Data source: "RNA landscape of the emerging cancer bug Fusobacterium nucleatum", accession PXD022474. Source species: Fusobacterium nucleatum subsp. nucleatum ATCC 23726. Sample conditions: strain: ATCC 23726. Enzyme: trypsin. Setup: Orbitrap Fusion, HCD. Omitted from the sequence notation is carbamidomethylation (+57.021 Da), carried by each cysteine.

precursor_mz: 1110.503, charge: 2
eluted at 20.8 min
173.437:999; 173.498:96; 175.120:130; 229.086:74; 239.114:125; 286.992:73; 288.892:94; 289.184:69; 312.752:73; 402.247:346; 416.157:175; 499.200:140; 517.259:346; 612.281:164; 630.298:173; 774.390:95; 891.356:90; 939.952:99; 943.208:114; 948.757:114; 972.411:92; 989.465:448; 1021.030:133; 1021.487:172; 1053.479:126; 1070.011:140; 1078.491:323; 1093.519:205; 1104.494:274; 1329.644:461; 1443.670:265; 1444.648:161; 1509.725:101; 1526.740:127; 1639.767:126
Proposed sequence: N[Deamidated]YHTLM[Oxidation]NPKDSQAADDQVR
Reliability: highly likely
Mods: deamidation on N1 and oxidation on M6
Calculated mass: 2218.9913 Da
Intensity explained: 36%
Backbone bonds with an ion: 7 of 18
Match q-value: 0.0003
Protein: Major outer membrane protein (HMPREF0397_1003, D5RCR8)
Organism: Fusobacterium nucleatum
Observed mass: 2218.991 Da
Residues whose order the peaks leave open: N1-H3, T4-M6, P8-K9, S11-D16, Q17-V18
Annotation:
175.120	y1
402.247	y3
416.157	b3
499.200	b4-H2O
612.281	b5-H2O
989.465	y9
1104.494	y10
1329.644	y12
1443.670	y13